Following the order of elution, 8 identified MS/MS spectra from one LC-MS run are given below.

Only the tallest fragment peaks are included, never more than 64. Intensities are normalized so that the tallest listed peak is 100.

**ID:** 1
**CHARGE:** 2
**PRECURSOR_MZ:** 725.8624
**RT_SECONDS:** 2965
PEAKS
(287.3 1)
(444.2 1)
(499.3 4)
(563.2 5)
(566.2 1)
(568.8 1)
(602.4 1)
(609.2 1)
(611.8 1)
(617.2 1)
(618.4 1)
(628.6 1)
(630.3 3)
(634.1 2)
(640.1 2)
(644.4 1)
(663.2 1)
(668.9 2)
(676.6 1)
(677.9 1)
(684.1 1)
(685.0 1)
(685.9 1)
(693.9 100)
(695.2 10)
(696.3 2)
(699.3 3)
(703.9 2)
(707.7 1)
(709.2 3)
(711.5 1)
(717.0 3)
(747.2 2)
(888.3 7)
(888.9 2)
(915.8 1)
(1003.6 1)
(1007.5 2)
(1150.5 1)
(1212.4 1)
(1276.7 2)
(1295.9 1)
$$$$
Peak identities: y9 888.3; b3 563.2
Best candidate: [+229.1629]-AM[+15.9949]DALQASGGER
Confidence: 90%
Modifications: a TMT 6/10/11-plex tag on the N-terminus and oxidation on M2 | Explained intensity: 7%

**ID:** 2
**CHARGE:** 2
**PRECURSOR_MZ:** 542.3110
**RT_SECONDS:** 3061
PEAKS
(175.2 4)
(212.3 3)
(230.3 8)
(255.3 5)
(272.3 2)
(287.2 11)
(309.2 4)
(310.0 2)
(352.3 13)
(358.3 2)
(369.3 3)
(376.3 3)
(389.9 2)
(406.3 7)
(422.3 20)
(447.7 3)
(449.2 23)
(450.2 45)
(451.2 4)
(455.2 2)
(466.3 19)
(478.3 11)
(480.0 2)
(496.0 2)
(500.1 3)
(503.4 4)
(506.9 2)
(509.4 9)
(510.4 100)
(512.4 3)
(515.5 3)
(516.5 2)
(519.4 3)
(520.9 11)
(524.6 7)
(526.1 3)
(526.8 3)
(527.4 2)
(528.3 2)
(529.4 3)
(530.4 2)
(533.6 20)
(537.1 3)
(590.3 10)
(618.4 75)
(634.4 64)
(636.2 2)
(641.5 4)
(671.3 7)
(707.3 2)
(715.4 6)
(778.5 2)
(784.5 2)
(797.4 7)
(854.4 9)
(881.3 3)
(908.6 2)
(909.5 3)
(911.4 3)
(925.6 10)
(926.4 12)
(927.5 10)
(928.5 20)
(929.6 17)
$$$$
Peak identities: b4 618.4; y6 634.4; b2 450.2; y4-NH3 449.2; p-H2O++ 533.6; a2 422.3; y4 466.3; y3-NH3 352.3; b1 287.2; a4 590.3; y7 797.4; b5 715.4; y2-NH3 255.3; b2 isotope 451.2; y1 175.2; y3 369.3; b3-H2O 529.4; b7 909.5; a6 784.5; y2 272.3
Best candidate: [+229.1629]-GYPAPPPR
Confidence: 99%
Modifications: a TMT 6/10/11-plex tag on the N-terminus | Explained intensity: 52%

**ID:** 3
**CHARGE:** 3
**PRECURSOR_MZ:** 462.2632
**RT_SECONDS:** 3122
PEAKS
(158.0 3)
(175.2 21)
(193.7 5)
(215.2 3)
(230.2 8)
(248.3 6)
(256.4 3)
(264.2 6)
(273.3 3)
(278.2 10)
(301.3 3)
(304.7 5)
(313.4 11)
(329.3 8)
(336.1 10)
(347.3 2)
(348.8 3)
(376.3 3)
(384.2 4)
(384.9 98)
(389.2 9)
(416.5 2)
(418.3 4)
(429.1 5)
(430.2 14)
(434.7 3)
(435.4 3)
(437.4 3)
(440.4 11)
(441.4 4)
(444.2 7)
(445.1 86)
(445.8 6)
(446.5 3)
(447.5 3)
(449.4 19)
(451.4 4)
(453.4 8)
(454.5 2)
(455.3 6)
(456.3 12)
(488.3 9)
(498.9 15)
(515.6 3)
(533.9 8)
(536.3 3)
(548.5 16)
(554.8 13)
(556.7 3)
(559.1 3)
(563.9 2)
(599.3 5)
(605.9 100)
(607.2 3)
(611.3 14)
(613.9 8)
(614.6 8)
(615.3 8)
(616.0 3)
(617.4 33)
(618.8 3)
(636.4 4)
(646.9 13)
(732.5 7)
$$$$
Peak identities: b9++ 605.9; b5++ 384.9; y5 617.4; y1 175.2; b6++ 449.4; b8++ 548.5; b7++ 498.9; b2-NH3 or b6-H2O++ 440.4; y4 488.3; y3 389.2; y6 732.5
Best candidate: [+229.1629]-RAPVDEVVDR
Confidence: 99%
Modifications: a TMT 6/10/11-plex tag on the N-terminus | Explained intensity: 47%

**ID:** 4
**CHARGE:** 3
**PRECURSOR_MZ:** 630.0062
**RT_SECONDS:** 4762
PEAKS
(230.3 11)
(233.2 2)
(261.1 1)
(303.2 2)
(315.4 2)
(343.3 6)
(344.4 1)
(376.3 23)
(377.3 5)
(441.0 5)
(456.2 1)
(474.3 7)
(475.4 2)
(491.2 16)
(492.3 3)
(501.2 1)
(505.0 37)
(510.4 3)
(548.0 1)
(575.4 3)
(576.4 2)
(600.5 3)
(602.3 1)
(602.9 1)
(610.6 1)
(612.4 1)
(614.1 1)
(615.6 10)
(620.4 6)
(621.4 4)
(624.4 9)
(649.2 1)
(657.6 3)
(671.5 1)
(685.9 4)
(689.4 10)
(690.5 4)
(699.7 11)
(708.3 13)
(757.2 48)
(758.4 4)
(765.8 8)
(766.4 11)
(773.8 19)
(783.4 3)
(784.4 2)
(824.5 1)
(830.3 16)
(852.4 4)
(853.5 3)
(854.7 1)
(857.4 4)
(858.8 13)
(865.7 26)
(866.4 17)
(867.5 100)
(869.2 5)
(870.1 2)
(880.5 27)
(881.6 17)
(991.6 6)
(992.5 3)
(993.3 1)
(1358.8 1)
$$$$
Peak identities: b10++ 757.2; b6++ 505.0; y5 880.5; y1 376.3; y10++ 773.8; y5 isotope 881.6; y2 491.2; y9++ 708.3; b9++ 699.7; y4-NH3 766.4; b4 689.4; p-H2O+++ 624.4; y3 620.4; b6-NH3 991.6; b1 343.3; y5++ 441.0; y1 isotope 377.3; b5 852.4; y2 isotope 492.3; b6-NH3 isotope 992.5; y4 783.4; y8++ 657.6; b3 575.4; y7++ 600.5; a1 315.4
Best candidate: [+229.1629]-LMTNYRPYEDK[+229.1629]
Confidence: 99%
Modifications: a TMT 6/10/11-plex tag on the N-terminus and a TMT 6/10/11-plex tag on K11 | Explained intensity: 52%

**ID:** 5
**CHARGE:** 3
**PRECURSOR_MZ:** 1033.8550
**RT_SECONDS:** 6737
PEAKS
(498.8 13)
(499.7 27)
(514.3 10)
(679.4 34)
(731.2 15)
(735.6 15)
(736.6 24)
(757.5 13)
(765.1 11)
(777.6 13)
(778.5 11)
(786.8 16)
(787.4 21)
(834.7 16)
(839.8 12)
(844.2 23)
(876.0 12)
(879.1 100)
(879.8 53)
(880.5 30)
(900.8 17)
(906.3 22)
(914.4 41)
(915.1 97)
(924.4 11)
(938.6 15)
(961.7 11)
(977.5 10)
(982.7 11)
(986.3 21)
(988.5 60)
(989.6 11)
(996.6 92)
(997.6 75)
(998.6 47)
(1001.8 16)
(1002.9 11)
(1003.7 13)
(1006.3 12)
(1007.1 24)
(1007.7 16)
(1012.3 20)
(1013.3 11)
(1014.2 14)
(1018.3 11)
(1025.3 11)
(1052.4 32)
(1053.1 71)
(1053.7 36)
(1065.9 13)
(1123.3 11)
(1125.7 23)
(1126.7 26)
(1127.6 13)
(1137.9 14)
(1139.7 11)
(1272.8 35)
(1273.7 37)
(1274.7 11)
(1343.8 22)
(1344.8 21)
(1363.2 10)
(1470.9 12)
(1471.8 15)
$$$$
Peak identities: b14++ 879.1; y7 996.6; y7 isotope 997.6; b16++ 988.5; b15++ 914.4; y9 1272.8; b10++ 679.4; b17++ 1052.4; y8 1125.7; y10 1343.8; y10 isotope 1344.8; b13-H2O++ 834.7; b12++ 786.8; b12-H2O++ 777.6; b11 1470.9; y12++ 765.1; b8-H2O 1139.7
Best candidate: [+229.1629]-AYHEQLSVAEITNAAFEPASM[+15.9949]M[+15.9949]AK[+229.1629]
Confidence: 90%
Modifications: a TMT 6/10/11-plex tag on the N-terminus, oxidation on M21, oxidation on M22 and a TMT 6/10/11-plex tag on K24 | Explained intensity: 39%

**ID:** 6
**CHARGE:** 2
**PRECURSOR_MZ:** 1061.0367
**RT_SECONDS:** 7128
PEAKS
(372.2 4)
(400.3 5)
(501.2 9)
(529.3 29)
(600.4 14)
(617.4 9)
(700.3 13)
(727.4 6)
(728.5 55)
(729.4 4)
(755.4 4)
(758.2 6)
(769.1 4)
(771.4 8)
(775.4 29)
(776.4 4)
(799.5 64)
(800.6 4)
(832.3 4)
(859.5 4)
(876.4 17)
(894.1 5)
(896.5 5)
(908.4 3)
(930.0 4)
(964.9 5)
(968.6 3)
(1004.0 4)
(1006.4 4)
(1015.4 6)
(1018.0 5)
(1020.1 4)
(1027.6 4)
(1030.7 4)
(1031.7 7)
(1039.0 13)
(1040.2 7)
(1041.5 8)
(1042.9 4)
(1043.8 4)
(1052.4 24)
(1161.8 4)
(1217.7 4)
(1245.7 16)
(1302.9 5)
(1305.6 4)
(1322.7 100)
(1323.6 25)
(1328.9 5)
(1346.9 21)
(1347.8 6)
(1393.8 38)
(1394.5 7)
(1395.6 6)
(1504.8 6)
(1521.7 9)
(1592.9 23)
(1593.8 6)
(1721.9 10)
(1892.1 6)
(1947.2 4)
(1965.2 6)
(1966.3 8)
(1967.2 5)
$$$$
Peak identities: y10 1322.7; b6 799.5; b5 728.5; y11 1393.8; b3 529.3; y6 775.4; y10 isotope 1323.6; p-H2O++ 1052.4; y13 1592.9; b10 1346.9; y7 876.4; b9 1245.7; b4 600.4; y14 1721.9; y12 1521.7; a6 771.4; a8 1031.7; y13 isotope 1593.8; y12-NH3 1504.8; b10 isotope 1347.8; b2 400.3; b7 896.5; y7-NH3 859.5; y6 isotope 776.4; a9 1217.7; y10-NH3 1305.6; b6 isotope 800.6; b5 isotope 729.4; a2 372.2
Best candidate: [+229.1629]-GLEAQAPYWTPLTC[+57.0215]ER
Confidence: 99%
Modifications: a TMT 6/10/11-plex tag on the N-terminus and carbamidomethylation on C14 | Explained intensity: 73%

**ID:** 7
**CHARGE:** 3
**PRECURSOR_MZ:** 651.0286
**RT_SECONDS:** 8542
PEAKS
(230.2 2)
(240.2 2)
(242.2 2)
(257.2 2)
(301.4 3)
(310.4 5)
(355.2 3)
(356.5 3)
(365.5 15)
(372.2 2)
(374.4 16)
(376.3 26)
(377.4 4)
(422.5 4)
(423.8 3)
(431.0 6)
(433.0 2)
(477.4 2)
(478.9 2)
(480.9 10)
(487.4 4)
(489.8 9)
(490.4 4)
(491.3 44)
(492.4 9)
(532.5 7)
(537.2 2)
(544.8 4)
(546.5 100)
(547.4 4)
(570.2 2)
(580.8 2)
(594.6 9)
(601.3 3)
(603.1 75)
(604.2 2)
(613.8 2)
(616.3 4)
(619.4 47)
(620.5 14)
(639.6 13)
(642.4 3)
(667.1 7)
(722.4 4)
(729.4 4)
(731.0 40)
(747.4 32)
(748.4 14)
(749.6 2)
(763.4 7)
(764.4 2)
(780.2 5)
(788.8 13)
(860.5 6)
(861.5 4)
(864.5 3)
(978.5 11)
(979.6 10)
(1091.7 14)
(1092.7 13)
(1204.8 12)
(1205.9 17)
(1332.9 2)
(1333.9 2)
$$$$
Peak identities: b7++ 546.5; b8++ 603.1; y3 619.4; y2 491.3; b10++ 731.0; y4 747.4; y1 376.3; y4++ 374.4; y4 isotope 748.4; y3 isotope 620.5; b7 1091.7; b11++ 788.8; b8 1204.8; b6 978.5; b6-H2O++ 480.9; y2 isotope 492.4; b6++ 489.8; b4 763.4; b9++ 667.1; y5 860.5; y3++ 310.4; y5 isotope 861.5; y6++ 487.4; y1 isotope 377.4; b3 616.3; y4-H2O 729.4; b5 864.5; b4 isotope 764.4
Best candidate: [+229.1629]-WEAFTNLLQQDK[+229.1629]
Confidence: 99%
Modifications: a TMT 6/10/11-plex tag on the N-terminus and a TMT 6/10/11-plex tag on K12 | Explained intensity: 76%

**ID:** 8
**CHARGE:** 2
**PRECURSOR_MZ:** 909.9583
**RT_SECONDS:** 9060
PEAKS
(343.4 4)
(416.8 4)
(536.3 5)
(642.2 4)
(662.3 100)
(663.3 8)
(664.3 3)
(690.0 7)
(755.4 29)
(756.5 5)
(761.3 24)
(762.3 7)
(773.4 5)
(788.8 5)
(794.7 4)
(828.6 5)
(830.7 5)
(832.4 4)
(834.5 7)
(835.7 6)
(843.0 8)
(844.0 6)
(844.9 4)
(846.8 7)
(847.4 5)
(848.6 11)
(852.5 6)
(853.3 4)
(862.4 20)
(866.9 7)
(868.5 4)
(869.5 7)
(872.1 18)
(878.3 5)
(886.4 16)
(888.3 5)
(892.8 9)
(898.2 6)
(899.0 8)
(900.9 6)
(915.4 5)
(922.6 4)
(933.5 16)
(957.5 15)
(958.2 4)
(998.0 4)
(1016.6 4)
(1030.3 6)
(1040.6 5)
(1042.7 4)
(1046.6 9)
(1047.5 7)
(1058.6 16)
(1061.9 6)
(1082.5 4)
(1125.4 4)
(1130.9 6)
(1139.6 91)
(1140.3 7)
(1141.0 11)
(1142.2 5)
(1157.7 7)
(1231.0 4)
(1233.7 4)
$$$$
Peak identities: y5 662.3; b11-H2O 1139.6; b7-H2O 755.4; y6 761.3; y7 862.4; b8 886.4; b10 1058.6; y8 933.5; b9 957.5; y9 1046.6; y5 isotope 663.3; b11 1157.7; y6 isotope 762.3; y9 isotope 1047.5; b8-NH3 869.5; y8-H2O 915.4; b7 773.4; b10-H2O 1040.6; b7-H2O isotope 756.5; b6-H2O 642.2; b8-H2O 868.5
Best candidate: [+42.0106]-SANPFTIIATVPNM[+15.9949]ER
Confidence: 90%
Modifications: acetylation on the N-terminus and oxidation on M14 | Explained intensity: 62%

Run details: Material from Paratrimastix pyriformis was analysed. Conditions of this sample: material: cells; tmt channels: differential centrifugation subcellular fractions (LOPIT). The proteins had been digested by trypsin. Spectra were acquired by CID fragmentation; the instrument was Orbitrap Fusion. Fragment m/z values are accurate only to about 0.5.